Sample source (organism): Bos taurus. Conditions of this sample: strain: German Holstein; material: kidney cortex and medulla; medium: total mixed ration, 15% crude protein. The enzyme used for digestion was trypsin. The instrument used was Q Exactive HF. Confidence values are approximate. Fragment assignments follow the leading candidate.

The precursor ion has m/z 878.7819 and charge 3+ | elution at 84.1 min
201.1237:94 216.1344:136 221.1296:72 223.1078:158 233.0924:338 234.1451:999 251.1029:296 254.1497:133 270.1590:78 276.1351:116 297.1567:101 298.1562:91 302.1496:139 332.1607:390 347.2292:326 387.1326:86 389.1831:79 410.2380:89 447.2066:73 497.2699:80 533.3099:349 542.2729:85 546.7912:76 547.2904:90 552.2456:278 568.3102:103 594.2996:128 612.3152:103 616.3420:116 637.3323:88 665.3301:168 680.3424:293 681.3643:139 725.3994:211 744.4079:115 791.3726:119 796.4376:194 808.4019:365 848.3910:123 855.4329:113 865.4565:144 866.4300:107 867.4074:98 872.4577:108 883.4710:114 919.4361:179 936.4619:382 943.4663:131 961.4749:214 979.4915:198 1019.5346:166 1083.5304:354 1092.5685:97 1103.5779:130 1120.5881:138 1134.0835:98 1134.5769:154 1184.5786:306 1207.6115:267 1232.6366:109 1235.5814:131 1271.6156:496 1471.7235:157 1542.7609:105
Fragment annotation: internal SI = 201.1237 | y2-H2O = 216.1344 | a2 = 223.1078 | b2-H2O = 233.0924 | y2 = 234.1451 | b2 = 251.1029 | internal FQ = 276.1351 | internal VW(ox) = 302.1496 | b3-H2O = 332.1607 | y3 = 347.2292 | internal SVW(ox) = 389.1831 | internal M(ox)WI = 447.2066 | y4 = 533.3099 | y8++ = 542.2729 | b4 = 552.2456 | y5-CH4SO = 616.3420 | a5 = 637.3323 | b5 = 665.3301 | y5 = 680.3424 | y6-CH4SO = 744.4079 | y6-NH3 = 791.3726 | y6 = 808.4019 | b8-H2O = 848.3910 | y7-CH4SO = 872.4577 | y7-NH3 = 919.4361 | y7 = 936.4619 | b9-H2O = 961.4749 | b9 = 979.4915 | y8-CH4SO = 1019.5346 | y8 = 1083.5304 | b10 = 1092.5685 | y20-H2O++ = 1134.0835 | y20-NH3++ = 1134.5769 | y9 = 1184.5786 | y10-CH4SO = 1207.6115 | b12-H2O = 1232.6366 | y10 = 1271.6156 | y12 = 1471.7235 | y13 = 1542.7609
Best candidate: YSVW(ox)IGGSILASLSTFQQM(ox)WISK
P(correct): 75%
Lower-ranked matches: none of these (25%)